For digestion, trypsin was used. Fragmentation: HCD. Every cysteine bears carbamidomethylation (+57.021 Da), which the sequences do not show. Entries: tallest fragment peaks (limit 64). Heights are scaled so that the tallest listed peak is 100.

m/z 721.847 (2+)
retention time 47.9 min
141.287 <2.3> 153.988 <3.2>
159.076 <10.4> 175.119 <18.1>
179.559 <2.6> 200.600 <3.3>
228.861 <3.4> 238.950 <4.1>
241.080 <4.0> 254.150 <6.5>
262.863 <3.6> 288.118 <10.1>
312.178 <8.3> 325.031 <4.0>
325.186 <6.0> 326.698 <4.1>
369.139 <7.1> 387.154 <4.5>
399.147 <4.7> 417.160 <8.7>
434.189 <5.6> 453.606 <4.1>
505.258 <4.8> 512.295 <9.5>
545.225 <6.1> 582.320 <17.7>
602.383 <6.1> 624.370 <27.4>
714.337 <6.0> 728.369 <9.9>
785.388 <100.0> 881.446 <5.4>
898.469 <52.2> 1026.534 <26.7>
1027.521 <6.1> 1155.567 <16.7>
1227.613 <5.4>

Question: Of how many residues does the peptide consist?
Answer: Residues: 13.

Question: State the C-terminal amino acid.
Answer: Arginine, i.e. R.

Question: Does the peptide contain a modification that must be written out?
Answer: No.

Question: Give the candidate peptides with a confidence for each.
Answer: SAEEQLGSETVHR
How sure: confident

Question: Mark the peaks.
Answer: 785.388 is y7; 898.469 is y8; 1026.534 is y9; 175.119 is y1; 1155.567 is y10; 159.076 is b2; 288.118 is b3; 728.369 is y6; 512.295 is y4; 417.160 is b4; 312.178 is y2; 369.139 is internal-EEQ-H2O; 545.225 is b5; 881.446 is y8-NH3; 505.258 is y9-NH3++; 399.147 is b4-H2O; 387.154 is internal-EEQ

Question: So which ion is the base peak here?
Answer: m/z: 785.388 | Ion: y7 | Description: the last 7 residues (GSETVHR), charge 1+

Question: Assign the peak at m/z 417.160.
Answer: The identity of the m/z 417.160 peak is b4: the first 4 residues (SAEE), charge 1+.

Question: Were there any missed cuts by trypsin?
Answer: None present.